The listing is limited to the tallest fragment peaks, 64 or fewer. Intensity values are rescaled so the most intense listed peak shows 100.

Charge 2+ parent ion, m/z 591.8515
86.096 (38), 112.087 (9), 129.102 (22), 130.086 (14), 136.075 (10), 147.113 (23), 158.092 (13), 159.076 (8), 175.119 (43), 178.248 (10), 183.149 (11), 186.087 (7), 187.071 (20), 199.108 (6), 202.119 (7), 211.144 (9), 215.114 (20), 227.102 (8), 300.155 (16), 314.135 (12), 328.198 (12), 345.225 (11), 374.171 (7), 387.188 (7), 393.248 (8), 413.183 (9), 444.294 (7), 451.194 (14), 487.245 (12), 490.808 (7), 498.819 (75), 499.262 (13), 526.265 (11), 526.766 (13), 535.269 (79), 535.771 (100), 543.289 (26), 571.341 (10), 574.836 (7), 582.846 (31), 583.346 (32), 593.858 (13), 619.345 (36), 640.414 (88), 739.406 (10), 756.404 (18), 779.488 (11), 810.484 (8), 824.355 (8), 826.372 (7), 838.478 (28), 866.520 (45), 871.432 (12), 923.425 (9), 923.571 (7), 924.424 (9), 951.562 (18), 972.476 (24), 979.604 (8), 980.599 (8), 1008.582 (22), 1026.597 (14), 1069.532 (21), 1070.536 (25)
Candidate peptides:
  GEISRPVVLGR (0.99)
Mods: none
Formula: C51H91N17O15
Theoretical neutral mass: 1181.6881 Da
Cleavages seen: 8 of 10
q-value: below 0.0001
From protein: Urocanate hydratase (hutU, A0A2A6EE48)
Location: 524-534
Species: Prevotella intermedia
Order not fixed by the main ion series: G1-E2, P6-V7
Peak labels: 640.414: y6, 498.819: y9++, 866.520: y8-NH3, 175.119: y1, 86.096: imm L/I, 583.346: p-H2O++ iso1, 582.846: p-H2O++, 838.478: b8, 543.289: b5, 1008.582: b10, 215.114: y2-NH3, 187.071: b2, 951.562: b9, 300.155: b3, 158.092: y1-NH3, 328.198: y3-NH3, 779.488: y7-NH3, 526.265: b5-NH3, 345.225: y3, 739.406: b7, 112.087: imm R-NH3, 810.484: a8, 159.076: a2, 980.599: y9-NH3 iso1, 979.604: y9-NH3, 923.571: a9, 444.294: y4, 387.188: b4
Another precursor seems to contribute: IPTDHPEFVK, 2+, precursor 591.81. Ions: 147.113: y1, 211.144: b2, 393.248: y3, 619.345: y5, 756.404: y6, 871.432: y7, 972.476: y8, 1069.532: y9

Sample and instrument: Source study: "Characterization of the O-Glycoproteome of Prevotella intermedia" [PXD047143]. Organism: Prevotella intermedia ATCC 25611 = DSM 20706. Experimental condition: strain: ATCC 25611. Digestion of the proteins employed trypsin. The mass spectrometer was Orbitrap Fusion Lumos.